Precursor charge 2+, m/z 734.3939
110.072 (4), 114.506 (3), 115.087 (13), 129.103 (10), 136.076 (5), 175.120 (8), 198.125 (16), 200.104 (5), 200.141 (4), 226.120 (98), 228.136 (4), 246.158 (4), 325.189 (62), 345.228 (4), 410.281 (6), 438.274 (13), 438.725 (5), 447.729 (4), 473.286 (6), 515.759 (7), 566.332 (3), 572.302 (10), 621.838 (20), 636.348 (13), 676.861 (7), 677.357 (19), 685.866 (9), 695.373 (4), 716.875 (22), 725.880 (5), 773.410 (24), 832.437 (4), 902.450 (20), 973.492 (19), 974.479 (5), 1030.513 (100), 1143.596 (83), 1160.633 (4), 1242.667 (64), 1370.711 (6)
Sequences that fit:
1) LNPIWPNATTQGR [90%]
PTMs: none
Molecular formula: C65H102N20O19
Error: +7.0 ppm
Bonds covered: 4 of 12
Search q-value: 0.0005
Protein: NADH-dependent phenylglyoxylate dehydrogenase subunit epsilon (DEACI_1091, A0A8S0W288)
Residues: 287-299
Organism: Acididesulfobacillus acetoxydans
Residues whose order the peaks leave open: L1-N2, W5-G12
Labelled peaks:
175.120	y1
200.141	a2
228.136	b2
325.189	b3
410.281	a4
438.274	b4
515.759	y9²⁺
572.302	y10²⁺
725.880	p-NH3²⁺
1030.513	y9
1143.596	y10

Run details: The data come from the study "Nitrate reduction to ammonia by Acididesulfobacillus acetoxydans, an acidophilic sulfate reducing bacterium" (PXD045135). The origin of the sample is Acididesulfobacillus acetoxydans. Digestion of the proteins employed trypsin. Spectra were recorded on Orbitrap Exploris 480 using HCD fragmentation.